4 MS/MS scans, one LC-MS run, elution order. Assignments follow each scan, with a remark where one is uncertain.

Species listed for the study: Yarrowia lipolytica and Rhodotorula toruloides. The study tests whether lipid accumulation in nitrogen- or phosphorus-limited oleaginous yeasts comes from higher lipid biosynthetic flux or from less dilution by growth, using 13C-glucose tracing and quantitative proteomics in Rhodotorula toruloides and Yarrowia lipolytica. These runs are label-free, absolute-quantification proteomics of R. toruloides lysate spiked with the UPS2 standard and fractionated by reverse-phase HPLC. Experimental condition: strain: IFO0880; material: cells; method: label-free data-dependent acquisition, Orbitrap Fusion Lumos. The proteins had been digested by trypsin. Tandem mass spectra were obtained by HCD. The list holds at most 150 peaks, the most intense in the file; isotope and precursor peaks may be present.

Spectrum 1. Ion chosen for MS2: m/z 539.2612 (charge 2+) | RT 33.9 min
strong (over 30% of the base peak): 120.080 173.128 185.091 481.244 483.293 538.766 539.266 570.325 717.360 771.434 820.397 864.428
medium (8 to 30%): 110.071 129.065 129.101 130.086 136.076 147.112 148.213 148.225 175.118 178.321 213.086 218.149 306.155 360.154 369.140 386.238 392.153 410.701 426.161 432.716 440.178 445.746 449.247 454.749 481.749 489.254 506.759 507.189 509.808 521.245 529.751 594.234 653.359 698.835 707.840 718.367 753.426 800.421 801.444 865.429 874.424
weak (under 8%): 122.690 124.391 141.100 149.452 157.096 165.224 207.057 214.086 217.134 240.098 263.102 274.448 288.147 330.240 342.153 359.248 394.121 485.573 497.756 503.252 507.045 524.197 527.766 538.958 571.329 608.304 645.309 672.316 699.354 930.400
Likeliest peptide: DPFM[+15.9949]SPPAAK with an M+1 precursor, probability 0.99
Share of listed intensity explained: 43%
Fragment ions:
120.080 immonium F
129.101 y1-H2O
130.086 y1-NH3
147.112 y1
185.091 a2
213.086 b2
218.149 y2
360.154 b3
386.238 y4
432.716 y8²⁺
449.247 y9-CH4SO²⁺
481.244 y9²⁺
481.749 y9²⁺+i
483.293 y5
506.759 p-CH4SO²⁺
507.189 b4
529.751 p-H2O²⁺
570.325 y6
571.329 y6+i
653.359 y7-CH4SO
699.354 y7-H2O
717.360 y7
718.367 y7+i
864.428 y8
865.429 y8+i
930.400 b9

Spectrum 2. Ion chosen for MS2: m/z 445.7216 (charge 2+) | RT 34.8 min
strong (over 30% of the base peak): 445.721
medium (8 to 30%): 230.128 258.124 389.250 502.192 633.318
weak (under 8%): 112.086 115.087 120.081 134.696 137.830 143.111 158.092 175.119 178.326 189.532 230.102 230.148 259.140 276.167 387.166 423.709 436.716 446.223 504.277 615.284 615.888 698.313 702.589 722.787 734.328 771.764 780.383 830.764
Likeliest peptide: unknown

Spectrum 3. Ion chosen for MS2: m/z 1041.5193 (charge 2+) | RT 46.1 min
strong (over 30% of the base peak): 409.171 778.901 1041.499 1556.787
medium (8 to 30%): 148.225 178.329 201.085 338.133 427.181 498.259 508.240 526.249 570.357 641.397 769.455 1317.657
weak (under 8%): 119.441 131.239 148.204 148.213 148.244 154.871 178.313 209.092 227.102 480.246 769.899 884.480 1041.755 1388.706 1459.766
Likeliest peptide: EPEAVPAASTSGTN[+0.9840]GAAPALAAK, probability 0.90
Share of listed intensity explained: 72%
Fragment ions:
201.085 int EA
209.092 b2-H2O
227.102 b2
338.133 b3-H2O
409.171 b4-H2O
427.181 b4
508.240 b5-H2O
526.249 b5
570.357 y6
641.397 y7
769.455 y9
769.899 y18-H2O²⁺
778.901 y18²⁺
884.480 y10
1317.657 y15
1388.706 y16
1556.787 y18

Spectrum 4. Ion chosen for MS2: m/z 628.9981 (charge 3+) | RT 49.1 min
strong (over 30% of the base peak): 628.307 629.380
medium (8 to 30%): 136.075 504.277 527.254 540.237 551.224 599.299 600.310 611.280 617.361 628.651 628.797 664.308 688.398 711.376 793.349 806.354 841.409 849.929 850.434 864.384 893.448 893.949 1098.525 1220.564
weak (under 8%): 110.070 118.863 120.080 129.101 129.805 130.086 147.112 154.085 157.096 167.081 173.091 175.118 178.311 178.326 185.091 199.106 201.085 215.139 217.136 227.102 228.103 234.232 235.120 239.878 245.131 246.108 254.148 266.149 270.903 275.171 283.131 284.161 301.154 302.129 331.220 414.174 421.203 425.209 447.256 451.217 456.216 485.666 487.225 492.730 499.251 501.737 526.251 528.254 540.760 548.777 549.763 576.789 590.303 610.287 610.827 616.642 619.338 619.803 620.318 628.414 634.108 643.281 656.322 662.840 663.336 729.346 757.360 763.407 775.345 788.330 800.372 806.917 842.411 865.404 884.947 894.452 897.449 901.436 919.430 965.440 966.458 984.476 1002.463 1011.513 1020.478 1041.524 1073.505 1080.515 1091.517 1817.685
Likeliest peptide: TPVHLYQ[+0.9840]GSNVALGTAAGK, probability 0.98
Share of listed intensity explained: 19%
Fragment ions:
110.070 immonium H
129.101 y1-H2O
130.086 y1-NH3
136.075 immonium Y
147.112 y1
199.106 b2
275.171 y3
447.256 y5
504.277 y6
540.760 b10-H2O²⁺
549.763 b10²⁺
599.299 b11²⁺
617.361 y7
688.398 y8
711.376 b6
897.449 b8
966.458 b9-H2O
984.476 b9
1080.515 b10-H2O
1098.525 b10